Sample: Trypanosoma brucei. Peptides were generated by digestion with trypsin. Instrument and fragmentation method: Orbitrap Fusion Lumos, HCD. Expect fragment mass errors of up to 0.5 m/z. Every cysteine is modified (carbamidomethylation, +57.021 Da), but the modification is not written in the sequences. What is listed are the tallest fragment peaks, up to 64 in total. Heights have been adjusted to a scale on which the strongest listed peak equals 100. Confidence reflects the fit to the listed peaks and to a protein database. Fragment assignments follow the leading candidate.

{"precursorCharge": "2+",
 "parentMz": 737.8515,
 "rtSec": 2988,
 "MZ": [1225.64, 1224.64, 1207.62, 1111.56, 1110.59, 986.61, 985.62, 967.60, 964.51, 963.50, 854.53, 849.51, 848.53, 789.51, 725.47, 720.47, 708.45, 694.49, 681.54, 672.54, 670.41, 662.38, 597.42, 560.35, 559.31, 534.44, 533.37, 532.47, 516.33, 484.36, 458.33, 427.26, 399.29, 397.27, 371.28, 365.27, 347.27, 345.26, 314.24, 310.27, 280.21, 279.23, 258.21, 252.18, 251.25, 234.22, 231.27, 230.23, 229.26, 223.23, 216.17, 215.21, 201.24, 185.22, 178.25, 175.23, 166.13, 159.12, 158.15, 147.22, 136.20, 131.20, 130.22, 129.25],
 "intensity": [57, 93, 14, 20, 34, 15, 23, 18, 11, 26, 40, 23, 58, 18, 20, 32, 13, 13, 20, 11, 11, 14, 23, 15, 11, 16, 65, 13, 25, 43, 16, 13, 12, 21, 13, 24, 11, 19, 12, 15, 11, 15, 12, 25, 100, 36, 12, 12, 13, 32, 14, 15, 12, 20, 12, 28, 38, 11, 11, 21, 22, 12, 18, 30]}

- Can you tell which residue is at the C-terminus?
  R, arginine.

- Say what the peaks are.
  y1 +R at 175.23; y4 +PNF at 533.37; y5 +E at 662.38; y6 +W at 848.53; y7 +D at 963.50; y8 +F at 1110.59; y9 +N at 1224.64; y10(2+) +H at 681.54; b2 +LH at 251.25; b3 +N at 365.27; b5(2+) +FD at 314.24; y1-17 at 158.15; y4-17 at 516.33; y9-17 at 1207.62; b3-18 at 347.27; a2 at 223.23; a4 at 484.36; y4 isotope at 534.44; y6 isotope at 849.51; y7 isotope at 964.51; y8 isotope at 1111.56; y9 isotope at 1225.64

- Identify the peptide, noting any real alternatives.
  LHNFDWEPNFR
How sure: 99%
Also possible: none

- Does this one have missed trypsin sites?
  No.

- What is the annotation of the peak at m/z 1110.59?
  m/z: 1110.59 | Ion: y8 | Description: the last 8 residues (FDWEPNFR), charge 1+